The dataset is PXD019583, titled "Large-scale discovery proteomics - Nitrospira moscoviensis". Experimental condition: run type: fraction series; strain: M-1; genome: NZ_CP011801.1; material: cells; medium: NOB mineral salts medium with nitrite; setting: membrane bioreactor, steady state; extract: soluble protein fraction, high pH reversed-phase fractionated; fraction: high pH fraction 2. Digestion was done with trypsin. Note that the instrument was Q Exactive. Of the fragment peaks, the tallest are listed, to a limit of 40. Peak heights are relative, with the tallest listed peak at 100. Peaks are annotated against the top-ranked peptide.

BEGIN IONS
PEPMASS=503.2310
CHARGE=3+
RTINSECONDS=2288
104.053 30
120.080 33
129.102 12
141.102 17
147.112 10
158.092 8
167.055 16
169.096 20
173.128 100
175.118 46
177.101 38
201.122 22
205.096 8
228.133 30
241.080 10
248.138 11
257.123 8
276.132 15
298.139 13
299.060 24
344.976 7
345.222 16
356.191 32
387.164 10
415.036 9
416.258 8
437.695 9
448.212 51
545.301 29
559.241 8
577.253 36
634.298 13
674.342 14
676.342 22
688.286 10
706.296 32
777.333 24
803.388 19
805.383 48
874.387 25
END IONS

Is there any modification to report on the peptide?
No, none.

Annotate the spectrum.
175.118 → y1 +R
448.212 → y4 +GSE
577.253 → y5 +E
706.296 → y6 +E
777.333 → y7 +A
874.387 → y8 +P
437.695 → y8++
228.133 → b2 +VQ
356.191 → b3 +Q
634.298 → b5 +FM
158.092 → y1-NH3
559.241 → y5-H2O
688.286 → y6-H2O
141.102 → PA-CO internal
169.096 → PA internal
248.138 → QF-CO internal
257.123 → QQ internal
276.132 → QF internal
298.139 → PAE internal
104.053 → immonium M
120.080 → immonium F

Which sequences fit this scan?
VQQFMPAEEGSER (0.99)
Probably co-isolated: SIEMAEGLR (2+, m/z 503.25): b2 201.122, y3 345.222, y5 545.301, y6 676.342, y7 805.383